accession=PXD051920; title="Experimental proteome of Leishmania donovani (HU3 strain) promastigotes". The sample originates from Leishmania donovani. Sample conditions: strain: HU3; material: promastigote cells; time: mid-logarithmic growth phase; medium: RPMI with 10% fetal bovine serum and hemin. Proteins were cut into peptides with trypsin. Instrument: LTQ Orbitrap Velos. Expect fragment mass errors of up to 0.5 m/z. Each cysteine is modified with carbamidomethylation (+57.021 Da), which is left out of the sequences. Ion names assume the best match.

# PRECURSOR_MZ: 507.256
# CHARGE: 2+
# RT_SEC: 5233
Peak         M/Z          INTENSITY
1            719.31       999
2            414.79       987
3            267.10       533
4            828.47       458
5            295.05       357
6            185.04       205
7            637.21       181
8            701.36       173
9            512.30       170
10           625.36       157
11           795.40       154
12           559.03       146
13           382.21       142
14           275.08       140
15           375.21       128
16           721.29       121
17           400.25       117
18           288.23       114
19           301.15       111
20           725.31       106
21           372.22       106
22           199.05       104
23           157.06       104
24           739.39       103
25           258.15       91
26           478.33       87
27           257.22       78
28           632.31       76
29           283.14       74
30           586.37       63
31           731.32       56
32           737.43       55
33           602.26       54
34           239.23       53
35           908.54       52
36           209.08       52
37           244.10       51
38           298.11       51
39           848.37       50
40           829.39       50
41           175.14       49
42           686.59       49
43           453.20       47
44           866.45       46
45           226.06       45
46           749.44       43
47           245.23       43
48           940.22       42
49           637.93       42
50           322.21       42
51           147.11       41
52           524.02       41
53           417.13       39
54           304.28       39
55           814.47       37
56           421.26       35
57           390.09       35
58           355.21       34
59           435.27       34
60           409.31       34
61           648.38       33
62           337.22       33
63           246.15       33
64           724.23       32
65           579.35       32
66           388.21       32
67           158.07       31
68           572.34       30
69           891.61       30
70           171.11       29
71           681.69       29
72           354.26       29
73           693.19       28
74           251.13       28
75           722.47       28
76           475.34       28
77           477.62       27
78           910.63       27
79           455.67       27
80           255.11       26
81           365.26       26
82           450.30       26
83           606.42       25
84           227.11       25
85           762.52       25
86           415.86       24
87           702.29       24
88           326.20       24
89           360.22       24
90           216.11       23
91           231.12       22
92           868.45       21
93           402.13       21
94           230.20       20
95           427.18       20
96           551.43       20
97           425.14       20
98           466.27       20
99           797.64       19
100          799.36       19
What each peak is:
ion	m/z
y1 +K	147.11
y2 +Q	275.08
y3 +D	390.09
y5 +EL	632.31
y6 +S	719.31
y7 +F	866.45
b2 +FF	295.05
b3 +S	382.21
b6 +ELD	739.39
y2-NH3	258.15
y3-H2O	372.22
y6-H2O	701.36
y7-H2O	848.37
b6-H2O	721.29
a2	267.10
b6-H2O M+1	722.47
First choice: FFSELDQK, 99%
Modifications: none
Chemical formula: C47H68N10O15
Calculated monoisotopic mass: 1012.4866 Da
Share of listed intensity explained: 35%
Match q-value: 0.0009
Measured neutral mass: 1012.497 Da